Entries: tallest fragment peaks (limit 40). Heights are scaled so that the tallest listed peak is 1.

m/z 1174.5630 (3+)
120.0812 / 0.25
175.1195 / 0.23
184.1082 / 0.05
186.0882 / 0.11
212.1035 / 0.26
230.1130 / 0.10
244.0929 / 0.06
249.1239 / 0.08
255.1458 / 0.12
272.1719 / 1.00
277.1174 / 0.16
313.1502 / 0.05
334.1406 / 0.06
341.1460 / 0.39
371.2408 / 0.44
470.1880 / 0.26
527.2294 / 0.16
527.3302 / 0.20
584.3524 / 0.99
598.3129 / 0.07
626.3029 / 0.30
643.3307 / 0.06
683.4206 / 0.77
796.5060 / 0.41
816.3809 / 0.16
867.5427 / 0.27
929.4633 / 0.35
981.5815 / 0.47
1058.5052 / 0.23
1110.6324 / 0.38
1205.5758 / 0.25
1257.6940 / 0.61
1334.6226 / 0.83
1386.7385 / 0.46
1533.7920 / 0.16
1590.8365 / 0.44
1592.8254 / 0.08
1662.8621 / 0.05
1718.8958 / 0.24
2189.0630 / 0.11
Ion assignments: y2 272.1719; y6 584.3524; b11 1334.6226; y7 683.4206; y12 1257.6940; y10 981.5815; y13 1386.7385; y15 1590.8365; y3 371.2408; y8 796.5060; internal-EPN 341.1460; y11 1110.6324; b8 929.4633; b6 626.3029; y9 867.5427; internal-PN 212.1035; internal-EPNE 470.1880; b10 1205.5758; imm(F) 120.0812; y17 1718.8958; y1 175.1195; b9 1058.5052; y5 527.3302; b7 816.3809; internal-EF 277.1174; y2-NH3 255.1458; b2 186.0882; internal-EF-CO 249.1239; a6 598.3129; internal-NE 244.0929; internal-GFE 334.1406; internal-PN-CO 184.1082
Match: GQFGHVW[Trp->Kynurenin]IEFEPNEEGAGFEFENAIVGGVVPR (0.90)
Modified residues: oxidation to kynurenine on W7
Formula: C161H229N41O49
Explained intensity: 93%
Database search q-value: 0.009
Species: Bacillus subtilis

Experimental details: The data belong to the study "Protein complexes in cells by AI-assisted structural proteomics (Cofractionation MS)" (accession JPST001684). Sample species: Bacillus subtilis subsp. subtilis str. 168. Recorded for this sample: strain: 168. The peptides result from digestion with trypsin. Note that the instrument was Q Exactive.